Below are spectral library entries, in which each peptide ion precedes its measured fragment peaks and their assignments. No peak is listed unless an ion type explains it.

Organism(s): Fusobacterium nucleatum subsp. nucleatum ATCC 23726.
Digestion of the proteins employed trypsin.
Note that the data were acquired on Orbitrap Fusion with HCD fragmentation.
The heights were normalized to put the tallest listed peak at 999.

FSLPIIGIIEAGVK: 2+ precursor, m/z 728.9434
> 129.103;56 y1-H2O
> 147.113;89 y1
> 183.150;999 int LP-CO
> 207.113;200 a2
> 211.145;743 int LP
> 217.098;237 b2-H2O
> 228.135;48 int AGV
> 235.108;226 b2
> 243.135;51 int IE
> 284.198;136 int IIG
> 303.204;146 y3
> 314.172;42 int IEA
> 324.229;191 int LPI
> 330.182;139 b3-H2O
> 371.194;64 int IEAG
> 374.241;335 y4
> 381.251;246 int PIIG
> 397.283;40 int IIGI
> 413.241;76 int GIIE
> 427.235;50 b4-H2O
> 445.246;47 b4
> 485.276;66 y5-H2O
> 494.336;204 int PIIGI
> 503.284;247 y5
> 555.352;66 y11^2
> 607.421;74 int PIIGII
> 616.369;295 y6
> 786.475;789 y8
> 899.559;838 y9
> 1012.643;181 y10
> 1109.696;450 y11
Confidence: 99%

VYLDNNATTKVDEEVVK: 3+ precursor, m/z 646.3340
> 235.144;999 a2
> 246.182;274 y2
> 263.139;261 b2
> 344.121;69 int DNN
> 473.188;76 int VDEE
> 603.336;113 y5
> 718.361;142 y6
> 723.875;151 y13^2
> 781.389;136 y14^2
> 817.429;219 y7
> 837.931;182 y15^2
> 945.524;115 y8
> 1046.570;148 y9
> 1147.619;193 y10
> 1218.660;71 y11
Confidence: 99%

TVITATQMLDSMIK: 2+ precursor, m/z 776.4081
> 130.086;151 y1-NH3
> 147.113;307 y1
> 173.129;999 a2
> 183.113;111 b2-H2O
> 201.124;756 b2
> 260.198;128 y2
> 314.208;107 b3
> 478.270;235 y4
> 593.297;170 y5
> 706.381;170 y6
> 837.420;165 y7
> 1066.527;275 y9
> 1137.563;209 y10
> 1238.610;299 y11
> 1351.696;104 y12
Confidence: 99%